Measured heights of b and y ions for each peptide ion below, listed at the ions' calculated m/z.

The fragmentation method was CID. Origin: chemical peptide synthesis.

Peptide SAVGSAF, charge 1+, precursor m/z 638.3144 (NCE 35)
237.1234   0.034 "y(2)"
258.1448   0.011 "b(3)"
315.1663   0.092 "b(4)"
324.1554   0.023 "y(3)"
381.1768   0.184 "y(4)"
402.1983   0.207 "b(5)"
473.2354   1.000 "b(6)"
480.2453   0.586 "y(5)"

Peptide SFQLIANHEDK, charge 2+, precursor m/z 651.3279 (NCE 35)
235.1077   0.050 "b(2)"
262.1397   0.070 "y(2)"
357.1643   0.010 "y(6)(2+)"
363.1663   0.210 "b(3)"
391.1823   0.050 "y(3)"
413.7063   0.020 "y(7)(2+)"
470.2484   0.030 "y(8)(2+)"
476.2504   0.330 "b(4)"
520.7616   0.080 "b(9)(2+)"
528.2413   0.120 "y(4)"
534.2776   0.230 "y(9)(2+)"
578.2751   0.040 "b(10)(2+)"
589.3344   0.130 "b(5)"
607.8118   0.110 "y(10)(2+)"
642.2842   1.000 "y(5)"
660.3715   0.050 "b(6)"
713.3213   0.870 "y(6)"
774.4145   0.050 "b(7)"
826.4053   0.650 "y(7)"
911.4734   0.080 "b(8)"
939.4894   0.480 "y(8)"
1040.5160   0.190 "b(9)"
1067.5480   0.110 "y(9)"
1155.5430   0.130 "b(10)"

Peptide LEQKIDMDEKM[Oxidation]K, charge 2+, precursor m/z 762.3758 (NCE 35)
243.1339   0.071 "b(2)"
294.1482   0.214 "y(2)"
371.1925   0.200 "b(3)"
422.2432   0.200 "y(3)"
487.2366   0.229 "b(8)(2+)"
499.2875   0.200 "b(4)"
551.2858   0.657 "y(4)"
577.2832   0.100 "y(9)(2+)"
612.3715   0.643 "b(5)"
615.8054   0.043 "b(10)(2+)"
641.3125   0.457 "y(10)(2+)"
666.3127   0.357 "y(5)"
689.3231   0.257 "b(11)(2+)"
705.8338   0.100 "y(11)(2+)"
727.3985   0.743 "b(6)"
797.3532   0.714 "y(6)"
858.4390   0.200 "b(7)"
912.3801   1.000 "y(7)"
973.4659   0.929 "b(8)"
1025.4642   0.872 "y(8)"
1102.5085   0.371 "b(9)"
1153.5592   0.329 "y(9)"
1230.6035   0.543 "b(10)"
1281.6177   0.043 "y(10)"
1377.6389   0.057 "b(11)"

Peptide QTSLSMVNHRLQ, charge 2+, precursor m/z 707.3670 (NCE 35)
260.1605   0.050 "y(2)"
383.7196   0.050 "y(6)(2+)"
416.2616   0.300 "y(3)"
430.2296   0.100 "b(4)"
492.7558   0.100 "y(8)(2+)"
549.2979   0.100 "y(9)(2+)"
553.3205   0.400 "y(4)"
577.7904   0.300 "b(10)(2+)"
592.8138   0.350 "y(10)(2+)"
634.3324   0.900 "b(11)(2+)"
643.3377   0.300 "y(11)(2+)"
648.3021   0.150 "b(6)"
667.3634   1.000 "y(5)"
747.3705   0.100 "b(7)"
766.4318   0.300 "y(6)"
897.4724   0.200 "y(7)"
984.5043   0.300 "y(8)"
998.4724   0.100 "b(9)"
1097.5884   0.100 "y(9)"
1154.5735   0.100 "b(10)"
1184.6205   0.050 "y(10)"
1267.6576   0.200 "b(11)"

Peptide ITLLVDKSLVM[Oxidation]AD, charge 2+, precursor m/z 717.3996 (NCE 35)
328.2231   0.071 "b(3)"
352.1173   0.393 "y(3)"
441.3072   0.143 "b(4)"
451.1857   0.250 "y(4)"
497.2497   0.071 "y(9)(2+)"
540.3755   0.214 "b(5)"
541.8446   0.036 "b(10)(2+)"
564.2698   0.143 "y(5)"
610.3337   0.143 "y(11)(2+)"
615.3623   0.536 "b(11)(2+)"
650.8809   0.929 "b(12)(2+)"
651.3018   0.643 "y(6)"
655.4025   0.250 "b(6)"
660.8576   0.357 "y(12)(2+)"
779.3968   0.071 "y(7)"
783.4974   0.107 "b(7)"
870.5295   0.107 "b(8)"
894.4237   0.393 "y(8)"
983.6136   0.428 "b(9)"
993.4921   0.214 "y(9)"
1082.6820   1.000 "b(10)"
1106.5762   0.107 "y(10)"
1219.6603   0.036 "y(11)"
1229.7174   0.071 "b(11)"

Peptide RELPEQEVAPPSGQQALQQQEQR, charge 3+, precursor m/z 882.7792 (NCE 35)
399.2350   0.020 "b(3)"
432.2201   0.010 "y(3)"
441.7194   0.010 "b(7)(2+)"
491.2536   0.020 "b(8)(2+)"
526.7722   0.030 "b(9)(2+)"
560.2787   0.030 "y(4)"
625.3304   0.010 "b(5)"
688.3373   0.060 "y(5)"
753.3890   0.020 "b(6)"
759.8810   0.010 "b(14)(2+)"
797.9003   1.000 "y(14)(2+)"
816.3959   0.060 "y(6)"
823.9103   0.040 "b(15)(2+)"
833.4188   0.150 "y(15)(2+)"
859.4288   0.050 "b(16)(2+)"
915.9709   0.070 "b(17)(2+)"
929.4799   0.030 "y(7)"
980.0002   0.070 "b(18)(2+)"
981.5000   0.100 "b(8)"
1000.5170   0.030 "y(8)"
1044.0294   0.050 "b(19)(2+)"
1052.5371   0.500 "b(9)"
1108.0587   0.020 "b(20)(2+)"
1124.5513   0.030 "y(20)(2+)"
1172.5801   0.030 "b(21)(2+)"
1236.6094   0.040 "b(22)(2+)"
1497.7405   0.010 "y(13)"
1594.7932   0.040 "y(14)"

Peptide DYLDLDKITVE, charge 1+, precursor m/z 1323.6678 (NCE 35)
392.1816   0.020 "b(3)"
507.2086   0.060 "b(4)"
589.3555   0.050 "y(5)"
620.2926   0.130 "b(5)"
704.3825   0.030 "y(6)"
735.3196   0.150 "b(6)"
817.4666   0.060 "y(7)"
863.4146   0.150 "b(7)"
932.4935   0.030 "y(8)"
976.4986   1.000 "b(8)"
1045.5775   0.060 "y(9)"
1077.5463   0.240 "b(9)"
1176.6146   0.730 "b(10)"
1208.6409   0.160 "y(10)"

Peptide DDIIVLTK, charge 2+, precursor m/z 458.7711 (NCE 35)
147.1128   0.020 "y(1)"
231.0612   0.210 "b(2)"
248.1605   0.120 "y(2)"
344.1452   0.550 "b(3)"
361.2445   0.150 "y(3)"
556.2977   0.090 "b(5)"
573.3970   1.000 "y(5)"
669.3818   0.070 "b(6)"
686.4811   0.510 "y(6)"
770.4294   0.030 "b(7)"

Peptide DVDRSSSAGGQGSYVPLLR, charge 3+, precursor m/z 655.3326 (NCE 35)
215.1026   0.010 "b(2)"
249.6736   0.060 "y(4)(2+)"
288.2030   0.020 "y(2)"
299.2078   0.010 "y(5)(2+)"
380.7394   0.020 "y(6)(2+)"
401.2871   0.030 "y(3)"
424.2554   0.020 "y(7)(2+)"
438.1963   0.020 "b(9)(2+)"
452.7662   0.040 "y(8)(2+)"
466.7070   0.070 "b(10)(2+)"
486.2307   0.030 "b(4)"
498.3398   1.000 "y(4)"
516.7955   0.110 "y(9)(2+)"
530.7363   0.300 "b(11)(2+)"
545.3062   0.050 "y(10)(2+)"
559.2471   0.270 "b(12)(2+)"
573.2627   0.030 "b(5)"
573.8170   0.150 "y(11)(2+)"
597.4083   0.510 "y(5)"
602.7631   0.230 "b(13)(2+)"
609.3355   0.030 "y(12)(2+)"
660.2947   0.040 "b(6)"
684.2947   0.200 "b(14)(2+)"
696.3675   0.020 "y(14)(2+)"
733.8290   0.800 "b(15)(2+)"
739.8835   0.030 "y(15)(2+)"
747.3268   0.070 "b(7)"
760.4716   0.420 "y(6)"
782.3553   0.020 "b(16)(2+)"
818.3639   0.210 "b(8)"
838.8973   0.060 "b(17)(2+)"
847.5036   0.240 "y(7)"
875.3854   0.180 "b(9)"
895.4394   0.090 "b(18)(2+)"
904.5251   0.400 "y(8)"
932.4068   0.110 "b(10)"
1032.5836   0.010 "y(9)"
1060.4653   0.080 "b(11)"
1117.4868   0.020 "b(12)"
1204.5189   0.020 "b(13)"
1466.6506   0.020 "b(15)"

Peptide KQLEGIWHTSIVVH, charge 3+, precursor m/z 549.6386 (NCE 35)
156.0768   0.095 "y(1)"
255.1452   0.126 "y(2)"
257.1608   0.032 "b(2)"
354.2136   0.063 "y(3)"
370.2449   0.032 "b(3)"
396.7218   0.189 "y(7)(2+)"
428.2398   0.021 "b(7)(2+)"
467.2976   0.053 "y(4)"
489.7614   0.095 "y(8)(2+)"
496.7693   0.211 "b(8)(2+)"
499.2875   0.063 "b(4)"
554.3297   0.116 "y(5)"
556.3090   0.021 "b(5)"
574.8142   0.126 "y(10)(2+)"
590.8091   0.042 "b(10)(2+)"
639.3355   0.179 "y(11)(2+)"
647.3511   0.179 "b(11)(2+)"
655.3774   0.463 "y(6)"
669.3930   0.179 "b(6)"
695.8775   0.568 "y(12)(2+)"
696.8853   0.737 "b(12)(2+)"
746.4196   1.000 "b(13)(2+)"
759.9068   0.547 "y(13)(2+)"
792.4363   0.126 "y(7)"
855.4723   0.179 "b(7)"
978.5156   0.063 "y(8)"
992.5312   0.011 "b(8)"
1148.6211   0.032 "y(10)"

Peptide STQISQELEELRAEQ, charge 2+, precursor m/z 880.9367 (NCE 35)
276.1190   0.020 "y(2)"
317.1456   0.040 "b(3)"
347.1561   0.090 "y(3)"
430.2296   0.060 "b(4)"
503.2572   0.770 "y(4)"
517.2617   0.040 "b(5)"
558.7802   0.010 "y(9)(2+)"
616.3413   0.290 "y(5)"
622.8095   0.010 "y(10)(2+)"
645.3203   0.810 "b(6)"
707.8622   0.140 "b(12)(2+)"
722.8676   0.020 "y(12)(2+)"
743.3808   0.050 "b(13)(2+)"
745.3839   0.500 "y(6)"
774.3629   0.120 "b(7)"
786.8969   0.120 "y(13)(2+)"
807.9021   1.000 "b(14)(2+)"
837.4207   0.050 "y(14)(2+)"
874.4265   0.120 "y(7)"
887.4469   0.050 "b(8)"
987.5106   0.210 "y(8)"
1016.4895   0.170 "b(9)"
1116.5531   0.680 "y(9)"
1145.5321   0.170 "b(10)"
1244.6117   0.100 "y(10)"
1258.6161   0.410 "b(11)"
1331.6438   0.260 "y(11)"
1414.7173   0.400 "b(12)"
1444.7278   0.070 "y(12)"
1485.7544   0.160 "b(13)"
1614.7970   0.230 "b(14)"

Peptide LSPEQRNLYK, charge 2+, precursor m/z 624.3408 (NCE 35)
310.1761   0.050 "y(2)"
411.2350   0.040 "y(6)(2+)"
469.7563   0.010 "b(8)(2+)"
524.2827   1.000 "y(8)(2+)"
537.3031   0.060 "y(4)"
551.2880   0.020 "b(9)(2+)"
567.7988   0.160 "y(9)(2+)"
693.4042   0.020 "y(5)"
711.3784   0.010 "b(6)"
821.4628   0.060 "y(6)"
825.4213   0.020 "b(7)"
938.5054   0.080 "b(8)"
950.5054   0.010 "y(7)"
1047.5582   0.080 "y(8)"
1101.5687   0.110 "b(9)"

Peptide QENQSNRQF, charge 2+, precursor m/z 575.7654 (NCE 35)
166.0863   0.106 "y(1)"
258.1085   0.197 "b(2)"
294.1448   0.318 "y(2)"
372.1514   0.318 "b(3)"
390.1934   0.030 "y(6)(2+)"
429.1967   0.379 "b(7)(2+)"
447.2148   0.212 "y(7)(2+)"
450.2459   0.727 "y(3)"
493.2259   0.773 "b(8)(2+)"
500.2100   0.151 "b(4)"
511.7361   0.030 "y(8)(2+)"
564.2889   0.561 "y(4)"
587.2420   0.030 "b(5)"
651.3209   1.000 "y(5)"
701.2849   0.076 "b(6)"
779.3795   0.333 "y(6)"
857.3860   0.258 "b(7)"
893.4224   0.530 "y(7)"
985.4446   0.030 "b(8)"
1022.4650   0.030 "y(8)"

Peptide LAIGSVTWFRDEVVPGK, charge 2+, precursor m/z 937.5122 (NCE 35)
301.1870   0.260 "y(3)"
400.2554   0.050 "y(4)"
499.3239   0.010 "y(5)"
628.3665   0.040 "y(6)"
688.3539   0.030 "b(12)(2+)"
716.8828   0.020 "y(12)(2+)"
737.8881   0.030 "b(13)(2+)"
743.3934   0.020 "y(7)"
760.3988   0.010 "y(13)(2+)"
787.4223   0.020 "b(14)(2+)"
788.9095   0.030 "y(14)(2+)"
828.4614   0.010 "b(8)"
835.9487   0.010 "b(15)(2+)"
845.4516   0.070 "y(15)(2+)"
864.4594   0.020 "b(16)(2+)"
899.4945   0.030 "y(8)"
1046.5629   0.040 "y(9)"
1131.6310   0.020 "b(10)"
1232.6422   0.040 "y(10)"
1246.6578   0.080 "b(11)"
1333.6899   0.060 "y(11)"
1375.7004   0.050 "b(12)"
1474.7689   0.110 "b(13)"
1573.8373   1.000 "b(14)"
1576.8118   0.030 "y(14)"